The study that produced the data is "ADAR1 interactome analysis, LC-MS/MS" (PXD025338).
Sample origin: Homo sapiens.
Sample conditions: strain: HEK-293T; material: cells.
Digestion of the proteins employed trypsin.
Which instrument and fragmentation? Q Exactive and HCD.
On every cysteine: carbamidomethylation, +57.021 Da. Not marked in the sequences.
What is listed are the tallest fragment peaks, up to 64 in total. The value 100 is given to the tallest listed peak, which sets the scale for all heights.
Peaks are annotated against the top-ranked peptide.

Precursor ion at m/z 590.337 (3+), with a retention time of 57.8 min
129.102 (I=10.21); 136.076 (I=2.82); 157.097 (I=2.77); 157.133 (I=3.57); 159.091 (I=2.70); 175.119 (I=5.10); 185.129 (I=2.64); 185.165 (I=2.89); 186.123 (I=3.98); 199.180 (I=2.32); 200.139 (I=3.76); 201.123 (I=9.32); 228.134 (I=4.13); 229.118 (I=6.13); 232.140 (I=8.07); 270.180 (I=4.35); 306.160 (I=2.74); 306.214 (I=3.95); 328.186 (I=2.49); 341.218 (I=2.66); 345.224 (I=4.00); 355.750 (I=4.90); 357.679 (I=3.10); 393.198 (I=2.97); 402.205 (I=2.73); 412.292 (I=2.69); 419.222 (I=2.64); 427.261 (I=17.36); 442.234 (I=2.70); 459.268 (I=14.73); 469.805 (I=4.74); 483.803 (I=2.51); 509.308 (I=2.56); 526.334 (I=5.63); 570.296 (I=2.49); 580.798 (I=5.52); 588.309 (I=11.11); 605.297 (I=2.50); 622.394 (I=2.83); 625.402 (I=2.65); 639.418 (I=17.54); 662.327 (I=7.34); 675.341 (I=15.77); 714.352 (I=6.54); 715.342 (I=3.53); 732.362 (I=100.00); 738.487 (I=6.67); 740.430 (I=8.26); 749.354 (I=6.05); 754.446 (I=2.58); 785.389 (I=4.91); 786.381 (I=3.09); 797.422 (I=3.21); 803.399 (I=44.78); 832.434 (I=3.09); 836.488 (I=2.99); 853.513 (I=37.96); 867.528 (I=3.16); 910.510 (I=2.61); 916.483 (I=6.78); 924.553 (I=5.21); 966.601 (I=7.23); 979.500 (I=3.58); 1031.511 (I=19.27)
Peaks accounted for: 175.119 y1 +R; 232.140 y2 +G; 345.224 y3 +I; 459.268 y4 +N; 588.309 y5 +E; 675.341 y6 +S; 732.362 y7 +G; 803.399 y8 +A; 402.205 y8^2; 916.483 y9 +L; 1031.511 y10 +D; 412.292 b4; 526.334 b5 +N; 639.418 b6 +L; 738.487 b7 +V; 853.513 b8 +D; 427.261 b8^2; 966.601 b9 +L; 483.803 b9^2; 570.296 y5-18; 714.352 y7-18; 715.342 y7-17; 357.679 y7-18^2; 785.389 y8-18; 393.198 y8-18^2; 509.308 b5-17; 622.394 b6-17; 836.488 b8-17; 157.133 internal-LA-28; 185.129 internal-LA; 186.123 internal-GK; 200.139 internal-LN-28; 201.123 internal-DL-28; 228.134 internal-LN; 229.118 internal-DL; 328.186 internal-LVD; 341.218 internal-LNL
Top hit: IGKLNLVDLAGSENIGR [99%]
Elemental formula: C76H133N23O25
Calculated mass: 1767.9843 Da
Explained intensity: 79%
Bond coverage: 13 of 16
From protein: Kinesin-like protein KIF11 (KIF11, P52732)
Position in protein: 258-274